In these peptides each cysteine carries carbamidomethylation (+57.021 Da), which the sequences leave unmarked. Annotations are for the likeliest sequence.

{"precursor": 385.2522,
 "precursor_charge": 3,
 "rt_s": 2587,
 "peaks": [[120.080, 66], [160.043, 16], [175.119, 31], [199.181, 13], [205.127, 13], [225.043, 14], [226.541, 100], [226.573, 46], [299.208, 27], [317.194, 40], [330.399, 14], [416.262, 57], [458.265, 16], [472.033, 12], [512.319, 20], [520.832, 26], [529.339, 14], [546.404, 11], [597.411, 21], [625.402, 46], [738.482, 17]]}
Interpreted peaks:
* 175.119 = y1+ +R
* 317.194 = y3+ +AA
* 416.262 = y4+ +V
* 529.339 = y5+ +I
* 520.832 = y9++
* 512.319 = b4+
* 625.402 = b5+ +I
* 738.482 = b6+ +I
* 199.181 = a2+
* 597.411 = a5+
Suggested sequence: IIREIIVAAR
Match probability: 0.99
Modifications: none
Chemical formula: C52H96N16O13
Bonds covered: 6 of 9
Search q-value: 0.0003
Residues whose order the peaks leave open: I2-E4

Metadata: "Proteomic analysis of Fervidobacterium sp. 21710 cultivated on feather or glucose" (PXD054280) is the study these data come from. Conditions of this sample: organism: Fervidobacterium sp; strain: DSM 21710; genome: CP126500. Proteolytic enzyme: trypsin. Recorded on Orbitrap Exploris 480.